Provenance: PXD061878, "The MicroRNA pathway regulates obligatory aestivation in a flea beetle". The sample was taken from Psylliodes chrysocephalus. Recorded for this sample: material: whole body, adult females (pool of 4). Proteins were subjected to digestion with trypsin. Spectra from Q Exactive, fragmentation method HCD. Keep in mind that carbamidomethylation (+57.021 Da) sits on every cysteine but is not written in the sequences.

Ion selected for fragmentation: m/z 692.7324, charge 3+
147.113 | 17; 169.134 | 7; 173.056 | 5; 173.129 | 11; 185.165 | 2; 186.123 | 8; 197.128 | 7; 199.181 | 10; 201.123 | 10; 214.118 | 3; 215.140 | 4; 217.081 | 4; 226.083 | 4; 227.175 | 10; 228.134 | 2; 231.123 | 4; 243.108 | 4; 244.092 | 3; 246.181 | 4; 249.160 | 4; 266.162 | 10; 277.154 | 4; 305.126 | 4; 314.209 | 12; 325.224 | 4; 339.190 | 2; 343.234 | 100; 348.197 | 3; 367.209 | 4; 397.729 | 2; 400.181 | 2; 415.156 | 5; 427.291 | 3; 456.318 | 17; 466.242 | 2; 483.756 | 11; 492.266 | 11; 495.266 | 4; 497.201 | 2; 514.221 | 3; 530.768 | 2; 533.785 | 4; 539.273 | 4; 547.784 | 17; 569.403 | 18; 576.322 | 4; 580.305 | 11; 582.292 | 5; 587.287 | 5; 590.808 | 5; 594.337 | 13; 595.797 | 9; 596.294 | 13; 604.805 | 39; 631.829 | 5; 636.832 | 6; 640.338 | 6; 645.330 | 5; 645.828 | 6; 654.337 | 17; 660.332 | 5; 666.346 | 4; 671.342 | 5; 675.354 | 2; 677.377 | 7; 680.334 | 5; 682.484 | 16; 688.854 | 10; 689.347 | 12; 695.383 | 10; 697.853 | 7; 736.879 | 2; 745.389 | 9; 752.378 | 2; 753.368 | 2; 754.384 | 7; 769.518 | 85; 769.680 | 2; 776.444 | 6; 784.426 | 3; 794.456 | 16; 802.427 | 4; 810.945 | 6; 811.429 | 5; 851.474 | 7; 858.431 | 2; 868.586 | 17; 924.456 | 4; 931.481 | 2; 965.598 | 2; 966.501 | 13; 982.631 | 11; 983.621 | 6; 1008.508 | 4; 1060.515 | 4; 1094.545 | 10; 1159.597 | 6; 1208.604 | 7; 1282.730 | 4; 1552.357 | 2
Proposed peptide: KHTQVTVGDQNVSIIIPVK
Match probability: 99%
Could also be: none found
Modifications: none | Chemical formula: C92H158N26O28 | Precursor mass error: +0.7 ppm | Explained intensity: 79% | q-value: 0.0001 | Taxon: Psylliodes chrysocephalus | Precursor neutral mass: 2075.175 Da | Order not fixed by the main ion series: K1-H2
What each peak is:
147.11,y1
246.18,y2
343.23,y3
456.32,y4
569.40,y5
682.48,y6
769.52,y7
868.59,y8
982.63,y9
1282.73,y12
266.16,b2
367.21,b3
495.27,b4
594.34,b5
695.38,b6
348.20,b6²⁺
794.46,b7
397.73,b7²⁺
851.47,b8
966.50,b9
483.76,b9²⁺
547.78,b10²⁺
1208.60,b11
604.81,b11²⁺
654.34,b12²⁺
697.85,b13²⁺
810.95,b15²⁺
325.22,y3-H2O
965.60,y9-NH3
576.32,b5-H2O
677.38,b6-H2O
339.19,b6-H2O²⁺
776.44,b7-H2O
539.27,b10-NH3²⁺
595.80,b11-H2O²⁺
596.29,b11-NH3²⁺
645.33,b12-H2O²⁺
645.83,b12-NH3²⁺
688.85,b13-H2O²⁺
689.35,b13-NH3²⁺
745.39,b14-H2O²⁺
802.43,b15-NH3²⁺
169.13,int. PV-CO
173.06,int. GD
173.13,int. VT-CO
186.12,int. NV-CO
197.13,int. PV
199.18,int. II-CO
201.12,int. VT
214.12,int. NV
227.18,int. II
228.13,int. QV
243.11,int. QN
244.09,int. DQ
314.21,int. SII
400.18,int. VGDQ
415.16,int. GDQN
427.29,int. SIII
466.24,int. HTQV